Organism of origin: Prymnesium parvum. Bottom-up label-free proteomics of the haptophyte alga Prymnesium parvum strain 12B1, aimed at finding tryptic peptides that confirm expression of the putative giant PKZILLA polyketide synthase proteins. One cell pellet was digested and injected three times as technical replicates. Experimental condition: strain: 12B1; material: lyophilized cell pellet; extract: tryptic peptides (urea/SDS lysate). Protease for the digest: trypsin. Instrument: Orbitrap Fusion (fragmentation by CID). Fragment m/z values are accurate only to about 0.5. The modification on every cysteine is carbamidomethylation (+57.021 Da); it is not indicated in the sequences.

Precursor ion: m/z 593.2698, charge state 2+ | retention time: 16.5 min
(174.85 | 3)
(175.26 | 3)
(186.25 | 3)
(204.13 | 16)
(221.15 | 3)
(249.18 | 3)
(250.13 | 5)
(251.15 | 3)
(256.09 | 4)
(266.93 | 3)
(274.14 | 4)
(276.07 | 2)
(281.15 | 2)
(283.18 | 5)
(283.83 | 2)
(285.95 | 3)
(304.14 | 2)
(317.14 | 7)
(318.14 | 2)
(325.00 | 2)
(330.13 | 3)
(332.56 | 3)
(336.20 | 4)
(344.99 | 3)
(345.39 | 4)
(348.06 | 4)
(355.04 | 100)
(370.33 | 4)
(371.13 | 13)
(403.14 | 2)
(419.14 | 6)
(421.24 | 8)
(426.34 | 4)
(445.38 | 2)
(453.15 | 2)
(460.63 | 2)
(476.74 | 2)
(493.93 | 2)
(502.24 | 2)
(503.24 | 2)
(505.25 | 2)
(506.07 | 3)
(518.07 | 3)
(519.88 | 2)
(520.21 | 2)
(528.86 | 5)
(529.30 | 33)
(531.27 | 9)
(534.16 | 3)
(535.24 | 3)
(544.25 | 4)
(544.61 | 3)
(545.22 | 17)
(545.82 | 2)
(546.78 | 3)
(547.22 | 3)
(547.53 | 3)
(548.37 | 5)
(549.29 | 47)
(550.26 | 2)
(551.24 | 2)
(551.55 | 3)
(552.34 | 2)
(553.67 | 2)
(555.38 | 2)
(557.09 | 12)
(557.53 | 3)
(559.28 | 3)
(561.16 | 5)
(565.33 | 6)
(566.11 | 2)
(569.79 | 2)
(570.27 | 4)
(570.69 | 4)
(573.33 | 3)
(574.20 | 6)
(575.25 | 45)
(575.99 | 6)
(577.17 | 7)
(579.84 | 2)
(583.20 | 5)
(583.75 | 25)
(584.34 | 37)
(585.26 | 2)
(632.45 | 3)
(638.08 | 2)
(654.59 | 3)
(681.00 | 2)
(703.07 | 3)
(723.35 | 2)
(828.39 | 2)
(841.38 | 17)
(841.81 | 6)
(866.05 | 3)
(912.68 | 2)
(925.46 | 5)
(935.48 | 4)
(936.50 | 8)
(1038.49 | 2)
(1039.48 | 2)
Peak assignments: [(256.09, "b3-H2O"), (274.14, "b3"), (403.14, "y4"), (421.24, "y8++"), (584.34, "precursor-H2O++"), (841.38, "y8"), (925.46, "b10"), (1039.48, "b11")]
Sequences that fit:
1. GTDAPPEDAANK: 90%
PTMs: none
Theoretical neutral mass: 1184.5309 Da
Precursor mass error: -5.0 ppm
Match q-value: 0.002
From protein: Uncharacterized protein (AB1Y20_006723, A0AB34J1H6)
Position in protein: 727-738
Species: Prymnesium parvum